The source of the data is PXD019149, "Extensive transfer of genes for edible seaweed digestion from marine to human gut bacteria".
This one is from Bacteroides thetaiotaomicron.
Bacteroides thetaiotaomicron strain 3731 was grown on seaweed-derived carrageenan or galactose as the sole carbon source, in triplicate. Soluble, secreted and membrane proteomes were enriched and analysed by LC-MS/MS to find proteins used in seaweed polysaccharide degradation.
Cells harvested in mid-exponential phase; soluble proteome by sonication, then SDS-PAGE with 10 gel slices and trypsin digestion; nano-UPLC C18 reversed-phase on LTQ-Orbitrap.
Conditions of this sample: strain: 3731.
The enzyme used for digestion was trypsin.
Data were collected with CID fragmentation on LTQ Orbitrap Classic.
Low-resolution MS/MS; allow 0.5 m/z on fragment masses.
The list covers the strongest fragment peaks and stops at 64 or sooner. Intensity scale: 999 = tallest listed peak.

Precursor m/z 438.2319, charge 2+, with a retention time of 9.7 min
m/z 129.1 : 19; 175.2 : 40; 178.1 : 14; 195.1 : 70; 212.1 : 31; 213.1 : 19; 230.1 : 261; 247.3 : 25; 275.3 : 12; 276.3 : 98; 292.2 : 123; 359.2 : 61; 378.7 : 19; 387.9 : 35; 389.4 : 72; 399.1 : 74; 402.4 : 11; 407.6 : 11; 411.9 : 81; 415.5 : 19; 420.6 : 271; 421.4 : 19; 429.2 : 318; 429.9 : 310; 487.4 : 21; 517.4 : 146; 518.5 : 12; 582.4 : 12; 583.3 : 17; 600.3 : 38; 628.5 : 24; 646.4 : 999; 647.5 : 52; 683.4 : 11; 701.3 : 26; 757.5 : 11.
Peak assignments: {"646.4": "y5+", "429.2": "precursor-H2O++", "230.1": "b2+", "517.4": "y4+", "276.3": "y2+", "389.4": "y3+", "359.2": "b3+", "647.5": "y5+ iso1", "175.2": "y1+", "600.3": "b5+", "387.9": "y6++", "212.1": "b2-H2O+", "701.3": "b6+", "628.5": "y5-H2O+", "487.4": "b4+", "582.4": "b5-H2O+", "518.5": "y4+ iso1", "683.4": "b6-H2O+"}
Possible identities:
  TQEQLTR (confidence 0.99)
Mods: none
Elemental formula: C35H62N12O14
Explained intensity: 67%
Backbone bonds with an ion: 6 of 6
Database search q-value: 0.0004
Observed mass: 874.449 Da
Order not fixed by the main ion series: none